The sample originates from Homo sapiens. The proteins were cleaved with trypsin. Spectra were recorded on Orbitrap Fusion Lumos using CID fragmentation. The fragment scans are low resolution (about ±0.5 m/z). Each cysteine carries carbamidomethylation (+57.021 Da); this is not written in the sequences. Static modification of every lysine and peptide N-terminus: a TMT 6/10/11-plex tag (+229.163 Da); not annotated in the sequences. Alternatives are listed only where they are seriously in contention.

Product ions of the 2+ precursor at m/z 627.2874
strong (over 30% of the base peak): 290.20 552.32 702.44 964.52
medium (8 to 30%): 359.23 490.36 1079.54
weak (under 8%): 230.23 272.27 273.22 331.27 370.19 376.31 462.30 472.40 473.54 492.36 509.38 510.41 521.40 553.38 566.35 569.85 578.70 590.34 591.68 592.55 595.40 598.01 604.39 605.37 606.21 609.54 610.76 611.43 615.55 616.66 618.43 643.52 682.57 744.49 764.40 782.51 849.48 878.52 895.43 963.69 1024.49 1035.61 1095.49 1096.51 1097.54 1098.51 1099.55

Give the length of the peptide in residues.
Peptide length = 8 residues.

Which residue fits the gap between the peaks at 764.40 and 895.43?
The two peaks differ by 131.03; this matches methionine (M), residue mass 131.04.

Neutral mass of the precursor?
The neutral mass is 1252.560 Da, from (m/z − 1.00728) × 2.

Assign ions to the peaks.
| m/z | ion |
|---|---|
| 273.22 | y2-NH3 |
| 290.20 | y2 |
| 331.27 | a1 |
| 359.23 | b1 |
| 462.30 | a2 |
| 490.36 | b2 |
| 552.32 | y4 |
| 553.38 | y4 iso1 |
| 618.43 | prec-H2O^2 |
| 702.44 | b4 |
| 764.40 | y6 |
| 849.48 | b5 |
| 895.43 | y7 |
| 964.52 | b6 |
| 1079.54 | b7 |

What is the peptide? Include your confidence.
EMPDFDDR (0.99)

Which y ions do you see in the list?
y2, y4, y6 and y7.

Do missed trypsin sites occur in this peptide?
No site was missed.

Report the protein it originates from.
Dedicator of cytokinesis protein 2 (DOCK2, Q92608), residues 1621 to 1628.

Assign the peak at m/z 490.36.
Identity of m/z 490.36: b2 - the first 2 residues (EM), charge 1+.